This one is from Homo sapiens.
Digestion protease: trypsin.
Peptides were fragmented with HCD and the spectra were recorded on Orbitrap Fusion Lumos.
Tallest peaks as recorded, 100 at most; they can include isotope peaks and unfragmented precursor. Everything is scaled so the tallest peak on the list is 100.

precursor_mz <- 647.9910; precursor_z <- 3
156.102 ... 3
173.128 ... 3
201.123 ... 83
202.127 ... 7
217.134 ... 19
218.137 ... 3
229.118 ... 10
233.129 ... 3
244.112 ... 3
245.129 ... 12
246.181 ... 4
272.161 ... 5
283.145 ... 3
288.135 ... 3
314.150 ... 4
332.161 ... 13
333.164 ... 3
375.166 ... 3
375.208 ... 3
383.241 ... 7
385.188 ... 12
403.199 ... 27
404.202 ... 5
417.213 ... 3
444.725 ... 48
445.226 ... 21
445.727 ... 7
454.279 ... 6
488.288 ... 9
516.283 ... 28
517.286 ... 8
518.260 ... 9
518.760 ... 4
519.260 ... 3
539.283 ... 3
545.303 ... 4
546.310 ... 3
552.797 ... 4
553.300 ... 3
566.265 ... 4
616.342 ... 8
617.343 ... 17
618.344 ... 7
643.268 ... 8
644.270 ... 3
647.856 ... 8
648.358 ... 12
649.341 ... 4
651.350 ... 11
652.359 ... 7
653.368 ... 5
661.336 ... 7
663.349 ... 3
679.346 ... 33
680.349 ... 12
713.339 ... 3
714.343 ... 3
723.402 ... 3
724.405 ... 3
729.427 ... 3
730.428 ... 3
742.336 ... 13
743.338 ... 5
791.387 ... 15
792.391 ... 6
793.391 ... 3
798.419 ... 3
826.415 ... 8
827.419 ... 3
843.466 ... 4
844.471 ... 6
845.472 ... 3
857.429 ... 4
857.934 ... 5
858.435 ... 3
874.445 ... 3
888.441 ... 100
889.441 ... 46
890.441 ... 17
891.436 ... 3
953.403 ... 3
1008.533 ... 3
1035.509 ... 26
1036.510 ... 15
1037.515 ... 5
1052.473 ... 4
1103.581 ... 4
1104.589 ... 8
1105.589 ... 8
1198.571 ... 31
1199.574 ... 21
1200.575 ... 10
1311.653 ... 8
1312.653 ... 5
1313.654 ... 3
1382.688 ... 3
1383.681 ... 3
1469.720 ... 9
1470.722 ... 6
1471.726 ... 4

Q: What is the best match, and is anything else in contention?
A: DIPFSAIYFPC[+71.0371]YAHVK (fairly high, 90%)

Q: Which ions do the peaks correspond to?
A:
m/z 888.441: y7
m/z 201.123: a2
m/z 444.725: y7²⁺
m/z 889.441: y7 M+1
m/z 679.346: int. PFSAIY
m/z 1198.571: y9
m/z 516.283: int. PFSAI
m/z 403.199: int. PFSA
m/z 1035.509: y8
m/z 1199.574: y9 M+1
m/z 445.226: y7²⁺ M+1
m/z 217.134: int. PF-CO
m/z 890.441: y7 M+2
m/z 617.343: y5
m/z 791.387: y6
m/z 1036.510: y8 M+1
m/z 332.161: int. PFS
m/z 742.336: int. PC[+71.0371]YAHV
m/z 245.129: int. PF
m/z 680.349: int. PFSAIY M+1
m/z 1200.575: y9 M+2
m/z 229.118: b2
m/z 1469.720: y12
m/z 518.260: y8²⁺
m/z 517.286: int. PFSAI M+1
m/z 643.268: int. PC[+71.0371]YAH
m/z 1311.653: y10
m/z 618.344: y5 M+1
m/z 202.127: a2 M+1
m/z 445.727: y7²⁺ M+2
m/z 383.241: y3
m/z 1470.722: y12 M+1
m/z 454.279: y4
m/z 792.391: y6 M+1
m/z 1312.653: y10 M+1
m/z 404.202: int. PFSA M+1
m/z 272.161: int. SAI
m/z 743.338: int. PC[+71.0371]YAHV M+1
m/z 1037.515: y8 M+2
m/z 857.934: y14²⁺ M+1
m/z 857.429: y14²⁺
m/z 314.150: int. PFS-H2O
m/z 518.760: y8²⁺ M+1
m/z 246.181: y2
m/z 1471.726: y12 M+2
m/z 333.164: int. PFS M+1
m/z 1382.688: y11
m/z 1383.681: y11 M+1
m/z 1313.654: y10 M+2
m/z 218.137: int. PF-CO M+1
m/z 519.260: y8²⁺ M+2
m/z 793.391: y6 M+2
m/z 858.435: y14²⁺ M+2
m/z 644.270: int. PC[+71.0371]YAH M+1
m/z 891.436: y7 M+3

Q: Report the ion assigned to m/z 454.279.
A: Ion y4 is the peak at m/z 454.279: the last 4 residues (AHVK), charge 1+.

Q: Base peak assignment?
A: The peak at m/z 888.441 comes from y7, that is, the last 7 residues (PCYAHVK), charge 1+.